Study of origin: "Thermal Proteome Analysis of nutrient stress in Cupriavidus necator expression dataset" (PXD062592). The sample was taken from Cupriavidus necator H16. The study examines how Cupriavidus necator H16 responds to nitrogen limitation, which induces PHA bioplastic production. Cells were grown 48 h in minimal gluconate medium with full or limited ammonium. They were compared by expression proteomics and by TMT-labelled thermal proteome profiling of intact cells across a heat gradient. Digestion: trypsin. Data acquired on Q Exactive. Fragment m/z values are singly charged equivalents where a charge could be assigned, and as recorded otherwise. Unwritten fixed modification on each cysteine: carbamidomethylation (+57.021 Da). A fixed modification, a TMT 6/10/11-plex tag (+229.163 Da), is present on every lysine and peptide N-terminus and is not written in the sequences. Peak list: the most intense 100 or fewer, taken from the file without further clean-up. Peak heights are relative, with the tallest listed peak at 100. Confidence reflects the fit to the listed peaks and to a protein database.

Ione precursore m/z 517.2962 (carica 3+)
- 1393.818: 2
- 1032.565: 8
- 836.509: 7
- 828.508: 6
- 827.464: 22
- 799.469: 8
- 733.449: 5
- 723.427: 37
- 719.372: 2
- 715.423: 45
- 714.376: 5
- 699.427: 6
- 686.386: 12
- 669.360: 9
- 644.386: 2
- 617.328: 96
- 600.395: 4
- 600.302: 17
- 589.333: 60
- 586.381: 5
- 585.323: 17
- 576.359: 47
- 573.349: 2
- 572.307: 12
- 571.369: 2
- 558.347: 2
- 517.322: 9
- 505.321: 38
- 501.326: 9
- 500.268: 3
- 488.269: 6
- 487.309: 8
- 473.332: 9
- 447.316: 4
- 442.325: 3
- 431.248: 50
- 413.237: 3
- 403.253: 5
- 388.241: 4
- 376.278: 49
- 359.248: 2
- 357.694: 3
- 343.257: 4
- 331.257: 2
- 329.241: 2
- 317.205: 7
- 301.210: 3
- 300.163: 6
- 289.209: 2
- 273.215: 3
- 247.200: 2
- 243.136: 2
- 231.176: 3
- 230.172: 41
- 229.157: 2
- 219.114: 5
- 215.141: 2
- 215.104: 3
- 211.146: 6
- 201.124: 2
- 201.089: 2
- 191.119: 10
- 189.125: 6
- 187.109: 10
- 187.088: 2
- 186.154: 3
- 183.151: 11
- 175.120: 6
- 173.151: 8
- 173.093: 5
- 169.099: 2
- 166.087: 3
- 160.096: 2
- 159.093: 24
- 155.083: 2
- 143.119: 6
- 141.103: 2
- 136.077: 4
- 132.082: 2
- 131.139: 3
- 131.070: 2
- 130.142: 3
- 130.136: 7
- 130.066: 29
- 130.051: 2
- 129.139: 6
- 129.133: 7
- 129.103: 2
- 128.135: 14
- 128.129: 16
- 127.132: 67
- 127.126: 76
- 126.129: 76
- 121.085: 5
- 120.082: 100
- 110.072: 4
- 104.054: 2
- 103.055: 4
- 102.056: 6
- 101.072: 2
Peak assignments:
376.278  y1 +K
505.321  y2 +E
576.359  y3 +A
723.427  y4 +F
836.509  y5 +L
317.205  b1 +S
431.248  b2 +N
617.328  b3 +W
714.376  b4 +P
827.464  b5 +L
359.248  y1-NH3
487.309  y2-H2O
558.347  y3-H2O
413.237  b2-H2O
600.302  b3-NH3
289.209  a1
403.253  a2
589.333  a3
686.386  a4
799.469  a5
173.093  internal-AE-CO
183.151  internal-PL-CO
191.119  internal-FA-CO
201.089  internal-AE
211.146  internal-PL
219.114  internal-FA
102.056  E immonium
120.082  F immonium
159.093  W immonium
230.172  intact tag
126.129  reporter ion
127.126  reporter ion
127.132  reporter ion
128.129  reporter ion
128.135  reporter ion
129.133  reporter ion
129.139  reporter ion
130.136  reporter ion
130.142  reporter ion
131.139  reporter ion
121.085  F immonium isotope
160.096  W immonium isotope
231.176  intact tag isotope
Sequence: SNWPLFAEK
Estimated confidence: confident, 99%
Modifications: only the fixed ones | Formula: C68[13C]8H114N14[15N]2O18 | Calculated monoisotopic mass: 1548.8706 Da | Precursor mass error: -2.5 ppm | Backbone bonds with an ion: 8 of 8 | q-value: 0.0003 | Precursor neutral mass: 1548.867 Da | Specificity: one end was not made by the enzyme